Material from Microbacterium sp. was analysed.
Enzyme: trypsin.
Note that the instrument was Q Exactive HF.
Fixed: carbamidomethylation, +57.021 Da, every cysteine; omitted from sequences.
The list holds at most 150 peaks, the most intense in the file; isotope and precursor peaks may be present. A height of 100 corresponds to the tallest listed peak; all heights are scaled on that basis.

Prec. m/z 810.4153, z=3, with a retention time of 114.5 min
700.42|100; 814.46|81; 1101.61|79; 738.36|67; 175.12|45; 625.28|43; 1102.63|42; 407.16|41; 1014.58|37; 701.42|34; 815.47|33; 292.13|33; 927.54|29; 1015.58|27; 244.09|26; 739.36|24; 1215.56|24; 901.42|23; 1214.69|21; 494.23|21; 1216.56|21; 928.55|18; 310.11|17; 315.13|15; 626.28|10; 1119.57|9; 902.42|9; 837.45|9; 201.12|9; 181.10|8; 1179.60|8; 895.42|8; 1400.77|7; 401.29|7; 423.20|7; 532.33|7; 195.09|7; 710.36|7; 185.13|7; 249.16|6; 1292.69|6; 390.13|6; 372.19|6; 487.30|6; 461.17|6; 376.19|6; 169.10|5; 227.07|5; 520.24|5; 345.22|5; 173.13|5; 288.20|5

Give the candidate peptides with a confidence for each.
* GHDIAMIYQDALSSLNPAMLIR: 0.99

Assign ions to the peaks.
y1 at 175.12; y2 at 288.20; y3 at 401.29; y4 at 532.33; y6 at 700.42; y7 at 814.46; y8 at 927.54; y9 at 1014.58; y10 at 1101.61; y11 at 1214.69; y13 at 1400.77; b2 at 195.09; b3 at 310.11; b4 at 423.20; b5 at 494.23; b6 at 625.28; b7 at 738.36; b8 at 901.42; b11 at 1215.56; a7 at 710.36; internal PA at 169.10; internal LS-CO at 173.13; internal IA at 185.13; internal LS at 201.12; internal QD at 244.09; internal YQ at 292.13; internal QDA at 315.13; internal YQD at 407.16; internal IYQD at 520.24; b6 isotope at 626.28; y6 isotope at 701.42; b7 isotope at 739.36; y7 isotope at 815.47; b8 isotope at 902.42; y8 isotope at 928.55; y9 isotope at 1015.58; b11 isotope at 1216.56

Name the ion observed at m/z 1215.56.
That peak, m/z 1215.56, is b11: the first 11 residues (GHDIAMIYQDA), charge 1+.

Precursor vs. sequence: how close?
Theory gives m/z 810.4154; the error is then -0.1 ppm.

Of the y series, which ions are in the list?
y1, y2, y3, y4, y6, y7, y8, y9, y10, y11 and y13.